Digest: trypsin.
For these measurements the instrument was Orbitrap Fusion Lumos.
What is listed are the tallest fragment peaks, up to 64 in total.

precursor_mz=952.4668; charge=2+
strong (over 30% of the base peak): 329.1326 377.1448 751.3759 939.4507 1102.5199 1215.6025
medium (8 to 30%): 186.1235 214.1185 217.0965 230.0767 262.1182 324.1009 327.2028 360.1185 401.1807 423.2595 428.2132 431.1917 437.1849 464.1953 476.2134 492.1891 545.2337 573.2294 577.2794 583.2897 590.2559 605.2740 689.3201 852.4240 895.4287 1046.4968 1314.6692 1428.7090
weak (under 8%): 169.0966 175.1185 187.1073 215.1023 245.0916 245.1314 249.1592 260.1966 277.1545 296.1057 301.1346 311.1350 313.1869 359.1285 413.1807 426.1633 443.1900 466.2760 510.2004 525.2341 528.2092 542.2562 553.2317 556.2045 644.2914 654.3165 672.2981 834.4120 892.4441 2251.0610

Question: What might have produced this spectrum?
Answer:
1. FNDVNVLYSTPAC(+57.02)YLK - 99%

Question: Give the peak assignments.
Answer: 169.0966 is internal PA, 186.1235 is internal VN-CO, 187.1073 is internal DV-CO, 214.1185 is internal VN, 215.1023 is internal DV, 230.0767 is internal ND, 245.0916 is b2-NH3, 249.1592 is internal LY-CO, 260.1966 is y2, 262.1182 is b2, 277.1545 is internal LY, 296.1057 is internal C(+57.02)Y-CO, 313.1869 is internal VNV, 324.1009 is internal C(+57.02)Y, 327.2028 is internal NVL, 359.1285 is b3-H2O, 360.1185 is b3-NH3, 377.1448 is b3, 423.2595 is y3, 428.2132 is internal DVNV, 437.1849 is internal C(+57.02)YL, 443.1900 is internal NDVN, 476.2134 is b4, 492.1891 is internal PAC(+57.02)Y, 573.2294 is b5-NH3, 583.2897 is y4, 590.2559 is b5, 605.2740 is internal PAC(+57.02)YL, 654.3165 is y5, 672.2981 is b6-NH3, 689.3201 is b6, 751.3759 is y6, 834.4120 is y7-H2O, 852.4240 is y7, 939.4507 is y8, 1102.5199 is y9, 1215.6025 is y10, 1314.6692 is y11, 1428.7090 is y12

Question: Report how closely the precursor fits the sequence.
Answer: The m/z calculates to 952.4666, so the error is +0.2 ppm.